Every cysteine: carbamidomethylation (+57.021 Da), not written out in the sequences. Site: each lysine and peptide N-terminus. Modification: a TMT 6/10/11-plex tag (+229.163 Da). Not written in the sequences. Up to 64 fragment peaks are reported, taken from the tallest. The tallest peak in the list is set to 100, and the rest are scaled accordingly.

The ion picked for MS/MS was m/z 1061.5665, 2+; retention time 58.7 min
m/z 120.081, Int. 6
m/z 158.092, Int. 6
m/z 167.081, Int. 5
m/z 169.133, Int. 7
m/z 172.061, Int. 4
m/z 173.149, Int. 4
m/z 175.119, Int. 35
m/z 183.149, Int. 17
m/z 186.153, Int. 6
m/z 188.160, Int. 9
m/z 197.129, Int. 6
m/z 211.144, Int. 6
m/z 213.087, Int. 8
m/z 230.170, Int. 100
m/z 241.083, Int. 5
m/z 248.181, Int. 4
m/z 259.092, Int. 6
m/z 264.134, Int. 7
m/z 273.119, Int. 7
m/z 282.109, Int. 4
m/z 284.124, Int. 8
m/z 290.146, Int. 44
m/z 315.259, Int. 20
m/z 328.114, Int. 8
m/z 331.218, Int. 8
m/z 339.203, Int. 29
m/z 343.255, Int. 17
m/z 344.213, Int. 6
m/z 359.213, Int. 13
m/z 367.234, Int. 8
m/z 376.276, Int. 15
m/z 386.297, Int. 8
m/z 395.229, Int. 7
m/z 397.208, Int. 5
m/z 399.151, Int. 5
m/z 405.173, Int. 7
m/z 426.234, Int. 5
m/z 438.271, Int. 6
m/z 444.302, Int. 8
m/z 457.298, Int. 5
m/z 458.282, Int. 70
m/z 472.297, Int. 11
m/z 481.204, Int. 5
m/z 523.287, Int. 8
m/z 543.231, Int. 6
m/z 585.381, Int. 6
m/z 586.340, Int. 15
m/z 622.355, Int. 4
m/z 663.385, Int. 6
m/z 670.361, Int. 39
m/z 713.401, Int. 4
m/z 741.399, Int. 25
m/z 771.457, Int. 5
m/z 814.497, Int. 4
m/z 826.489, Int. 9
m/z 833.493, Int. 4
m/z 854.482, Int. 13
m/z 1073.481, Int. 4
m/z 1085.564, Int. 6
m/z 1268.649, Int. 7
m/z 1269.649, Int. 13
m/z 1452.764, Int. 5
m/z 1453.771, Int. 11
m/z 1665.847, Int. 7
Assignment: IDPDAIPSPIQVIEDDR 0.50 / LDPDAIPSPIQVIEDDR 0.50
The sequence fits with Ile and with Leu.
Interpreted peaks, assuming the first:
m/z 120.081, Int. 6 (?)
m/z 158.092, Int. 6 (y(1)-NH3)
m/z 167.081, Int. 5 (?)
m/z 169.133, Int. 7 (?)
m/z 172.061, Int. 4 (?)
m/z 173.149, Int. 4 (?)
m/z 175.119, Int. 35 (y(1))
m/z 183.149, Int. 17 (?)
m/z 186.153, Int. 6 (?)
m/z 188.160, Int. 9 (?)
m/z 197.129, Int. 6 (?)
m/z 211.144, Int. 6 (?)
m/z 213.087, Int. 8 (?)
m/z 230.170, Int. 100 (cleaved tag)
m/z 241.083, Int. 5 (?)
m/z 248.181, Int. 4 (?)
m/z 259.092, Int. 6 (?)
m/z 264.134, Int. 7 (?)
m/z 273.119, Int. 7 (y(2)-NH3)
m/z 282.109, Int. 4 (?)
m/z 284.124, Int. 8 (int PDA)
m/z 290.146, Int. 44 (y(2))
m/z 315.259, Int. 20 (a(1))
m/z 328.114, Int. 8 (int DPD)
m/z 331.218, Int. 8 (?)
m/z 339.203, Int. 29 (int PIQ)
m/z 343.255, Int. 17 (b(1))
m/z 344.213, Int. 6 (?)
m/z 359.213, Int. 13 (?)
m/z 367.234, Int. 8 (?)
m/z 376.276, Int. 15 (?)
m/z 386.297, Int. 8 (?)
m/z 395.229, Int. 7 (int IPSP)
m/z 397.208, Int. 5 (int PDAI)
m/z 399.151, Int. 5 (int DPDA)
m/z 405.173, Int. 7 (y(3))
m/z 426.234, Int. 5 (int SPIQ)
m/z 438.271, Int. 6 (int PIQV)
m/z 444.302, Int. 8 (?)
m/z 457.298, Int. 5 (?)
m/z 458.282, Int. 70 (b(2))
m/z 472.297, Int. 11 (?)
m/z 481.204, Int. 5 (?)
m/z 523.287, Int. 8 (int PSPIQ)
m/z 543.231, Int. 6 (?)
m/z 585.381, Int. 6 (?)
m/z 586.340, Int. 15 (?)
m/z 622.355, Int. 4 (int PSPIQV)
m/z 663.385, Int. 6 (?)
m/z 670.361, Int. 39 (b(4))
m/z 713.401, Int. 4 (a(5))
m/z 741.399, Int. 25 (b(5))
m/z 771.457, Int. 5 (?)
m/z 814.497, Int. 4 (?)
m/z 826.489, Int. 9 (a(6))
m/z 833.493, Int. 4 (?)
m/z 854.482, Int. 13 (b(6))
m/z 1073.481, Int. 4 (?)
m/z 1085.564, Int. 6 (?)
m/z 1268.649, Int. 7 (y(11))
m/z 1269.649, Int. 13 (?)
m/z 1452.764, Int. 5 (y(13))
m/z 1453.771, Int. 11 (?)
m/z 1665.847, Int. 7 (?)

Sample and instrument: The sample was taken from Rattus norvegicus. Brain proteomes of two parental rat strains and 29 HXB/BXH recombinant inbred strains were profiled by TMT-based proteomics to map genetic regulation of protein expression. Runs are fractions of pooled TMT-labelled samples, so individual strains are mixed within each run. The sample: material: whole brain. Enzyme: trypsin. MS2 spectra: HCD, acquired on Orbitrap Fusion.